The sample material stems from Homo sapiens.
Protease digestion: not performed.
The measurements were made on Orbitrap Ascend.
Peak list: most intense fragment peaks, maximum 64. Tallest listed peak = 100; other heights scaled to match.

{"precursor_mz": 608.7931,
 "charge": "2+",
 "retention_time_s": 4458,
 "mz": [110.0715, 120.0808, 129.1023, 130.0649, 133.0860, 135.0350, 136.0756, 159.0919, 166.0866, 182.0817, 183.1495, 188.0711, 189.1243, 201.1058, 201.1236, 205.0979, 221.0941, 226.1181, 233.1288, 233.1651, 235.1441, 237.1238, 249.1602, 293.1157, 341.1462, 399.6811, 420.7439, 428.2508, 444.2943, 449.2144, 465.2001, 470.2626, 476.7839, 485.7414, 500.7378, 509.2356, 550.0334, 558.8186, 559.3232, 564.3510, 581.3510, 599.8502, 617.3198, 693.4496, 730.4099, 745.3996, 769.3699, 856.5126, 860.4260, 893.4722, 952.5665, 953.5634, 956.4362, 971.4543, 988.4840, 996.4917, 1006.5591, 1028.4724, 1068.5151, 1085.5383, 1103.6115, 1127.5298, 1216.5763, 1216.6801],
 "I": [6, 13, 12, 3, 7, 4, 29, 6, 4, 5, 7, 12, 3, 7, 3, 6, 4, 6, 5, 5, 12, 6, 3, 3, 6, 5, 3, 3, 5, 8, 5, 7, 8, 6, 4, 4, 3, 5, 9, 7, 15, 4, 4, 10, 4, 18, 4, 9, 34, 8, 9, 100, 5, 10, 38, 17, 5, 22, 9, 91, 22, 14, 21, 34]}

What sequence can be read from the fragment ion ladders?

Precursor record: m/z 608.7931 | charge 2+ | neutral mass 1215.572 Da.

Series: y; read from: C-terminus; start: water plus a proton (19.018):
y2 189.1243: +170.1065 = a mass that would fit A + V, or G + L/I
y4 444.2943: +255.1700 = a mass that would fit R + V
y5 559.3232: +115.0289 = D
y6 745.3996: +186.0764 = W
y7 860.4260: +115.0264 = D
y8 988.4840: +128.0580 = Q
y9 1085.5383: +97.0543 = P
From the last y ion to the intact peptide (MH+): 131.04 = M

What the steps support is MPQDWD{255.1700}{170.1065}; they leave the rest open.

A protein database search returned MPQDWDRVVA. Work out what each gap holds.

RV weighs 255.170, for the gap of 255.1700.
VA weighs 170.106, for the gap of 170.1065.
The peptide's calculated mass is 1215.571 Da.

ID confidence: 99%
Annotation: {"189.12": "y2", "444.29": "y4", "559.32": "y5", "745.40": "y6", "860.43": "y7", "988.48": "y8", "1085.54": "y9", "465.20": "b7++", "1127.53": "b9", "971.45": "y8-NH3", "485.74": "y8-H2O++", "1068.52": "y9-NH3", "201.11": "a2", "1216.58": "precursor", "341.15": "internal-PQD", "159.09": "imm. W"}